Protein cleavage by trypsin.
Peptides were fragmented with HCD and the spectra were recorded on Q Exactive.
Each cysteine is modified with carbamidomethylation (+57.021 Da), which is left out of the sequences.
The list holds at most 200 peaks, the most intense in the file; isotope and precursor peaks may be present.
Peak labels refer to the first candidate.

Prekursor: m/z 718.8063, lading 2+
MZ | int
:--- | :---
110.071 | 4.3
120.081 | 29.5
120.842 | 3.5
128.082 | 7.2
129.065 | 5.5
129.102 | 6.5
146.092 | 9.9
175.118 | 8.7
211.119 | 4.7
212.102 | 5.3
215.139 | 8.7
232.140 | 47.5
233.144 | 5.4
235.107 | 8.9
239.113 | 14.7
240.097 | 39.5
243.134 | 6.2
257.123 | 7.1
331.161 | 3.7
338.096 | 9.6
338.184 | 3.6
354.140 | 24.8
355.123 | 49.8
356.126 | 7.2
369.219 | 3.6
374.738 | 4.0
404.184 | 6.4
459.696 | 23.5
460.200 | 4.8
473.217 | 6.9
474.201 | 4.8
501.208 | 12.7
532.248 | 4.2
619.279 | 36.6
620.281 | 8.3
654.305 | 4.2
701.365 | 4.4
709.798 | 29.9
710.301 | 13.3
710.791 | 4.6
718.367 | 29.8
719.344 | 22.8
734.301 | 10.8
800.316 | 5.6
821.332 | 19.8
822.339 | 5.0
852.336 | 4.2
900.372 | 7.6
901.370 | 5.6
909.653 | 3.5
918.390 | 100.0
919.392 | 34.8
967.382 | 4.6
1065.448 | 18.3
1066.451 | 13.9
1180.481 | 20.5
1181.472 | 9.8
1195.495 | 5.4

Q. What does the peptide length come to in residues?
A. Peptide length = 13 residues.

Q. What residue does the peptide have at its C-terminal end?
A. Residue: arginine (R).

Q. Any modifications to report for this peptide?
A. No, none to report.

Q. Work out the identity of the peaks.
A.
y1 175.118
y2 232.140
y4 404.184
y5 532.248
y6 619.279
y7 734.301
y8 821.332
y9 918.390
y9^2 459.696
y10 1065.448
y11 1180.481
b2 257.123
y9-H2O 900.372
b2-H2O 239.113
b2-NH3 240.097
b3-H2O 354.140
b3-NH3 355.123
b4-H2O 501.208
b7-H2O 800.316
p-H2O^2 709.798
imm. F 120.081
y2 13C 233.144
b3-NH3 13C 356.126
y9^2 13C 460.200
y6 13C 620.281
p-H2O^2 13C 710.301
y8 13C 822.339
y9-H2O 13C 901.370
y9 13C 919.392
y10 13C 1066.451

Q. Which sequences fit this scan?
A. QQDFPSDSQGDGR
Confidence: 99%

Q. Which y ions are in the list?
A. y1, y2, y4, y5, y6, y7, y8, y9, y10 and y11.